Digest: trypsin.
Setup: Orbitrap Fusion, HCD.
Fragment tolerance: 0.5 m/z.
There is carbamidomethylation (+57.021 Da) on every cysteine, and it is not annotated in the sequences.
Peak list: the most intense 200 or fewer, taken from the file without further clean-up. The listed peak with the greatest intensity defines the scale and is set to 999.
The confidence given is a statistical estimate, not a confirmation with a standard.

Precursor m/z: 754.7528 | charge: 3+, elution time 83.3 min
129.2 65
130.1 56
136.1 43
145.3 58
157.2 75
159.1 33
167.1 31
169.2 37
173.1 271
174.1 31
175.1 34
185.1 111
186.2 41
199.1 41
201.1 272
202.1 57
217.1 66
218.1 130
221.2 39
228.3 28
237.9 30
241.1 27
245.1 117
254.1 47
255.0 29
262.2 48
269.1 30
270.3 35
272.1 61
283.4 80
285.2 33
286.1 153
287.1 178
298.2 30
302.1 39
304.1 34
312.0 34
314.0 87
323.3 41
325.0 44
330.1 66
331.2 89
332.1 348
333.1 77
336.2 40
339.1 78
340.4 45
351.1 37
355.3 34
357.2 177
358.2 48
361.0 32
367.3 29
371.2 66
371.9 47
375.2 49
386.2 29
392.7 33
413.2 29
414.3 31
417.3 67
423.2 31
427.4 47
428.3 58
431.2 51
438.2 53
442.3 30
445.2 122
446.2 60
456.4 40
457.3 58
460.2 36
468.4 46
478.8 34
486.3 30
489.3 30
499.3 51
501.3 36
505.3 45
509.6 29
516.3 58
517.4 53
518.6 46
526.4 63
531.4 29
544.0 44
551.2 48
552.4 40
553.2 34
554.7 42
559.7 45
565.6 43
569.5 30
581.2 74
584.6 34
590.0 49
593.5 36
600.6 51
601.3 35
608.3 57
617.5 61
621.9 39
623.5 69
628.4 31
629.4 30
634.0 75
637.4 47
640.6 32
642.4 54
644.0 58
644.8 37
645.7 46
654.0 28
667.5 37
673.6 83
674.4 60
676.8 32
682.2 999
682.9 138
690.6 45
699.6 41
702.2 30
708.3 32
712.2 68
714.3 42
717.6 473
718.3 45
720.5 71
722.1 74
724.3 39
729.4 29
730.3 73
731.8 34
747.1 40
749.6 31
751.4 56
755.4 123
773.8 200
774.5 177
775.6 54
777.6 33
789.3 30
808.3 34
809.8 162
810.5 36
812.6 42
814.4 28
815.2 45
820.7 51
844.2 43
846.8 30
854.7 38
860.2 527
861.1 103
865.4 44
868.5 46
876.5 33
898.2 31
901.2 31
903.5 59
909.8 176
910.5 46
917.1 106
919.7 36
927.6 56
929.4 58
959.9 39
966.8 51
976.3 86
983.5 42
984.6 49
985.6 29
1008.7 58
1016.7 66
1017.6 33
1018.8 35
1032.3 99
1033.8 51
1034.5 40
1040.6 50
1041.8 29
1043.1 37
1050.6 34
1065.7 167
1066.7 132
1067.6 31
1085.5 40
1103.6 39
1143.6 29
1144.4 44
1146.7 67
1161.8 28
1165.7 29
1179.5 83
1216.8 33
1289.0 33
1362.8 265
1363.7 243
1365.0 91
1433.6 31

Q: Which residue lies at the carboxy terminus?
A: Lysine, symbol K.

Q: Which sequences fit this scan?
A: SLMLVTALAPSIGYDKAAEIAK, probability 99%

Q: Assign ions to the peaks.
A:
mz,ion
136.1,imm(Y)
173.1,a2
201.1,b2
218.1,y2
331.2,y3
332.1,b3
445.2,b4
531.4,y5
682.2,y13^2+
717.6,y14^2+
773.8,y15^2+
809.8,y16^2+
860.2,y17^2+
909.8,y18^2+
1065.7,y10
1066.7,y10 13C
1362.8,y13
1363.7,y13 13C

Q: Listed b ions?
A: b2, b3 and b4.

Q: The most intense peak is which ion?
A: m/z 682.2 is due to y13^2+, that is, the last 13 residues (PSIGYDKAAEIAK), charge 2+.

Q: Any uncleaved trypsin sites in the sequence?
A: 1 found, after K16.

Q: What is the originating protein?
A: Fumarate hydratase class II (fumC, A0AAX3W8Y6), residues 412 to 433.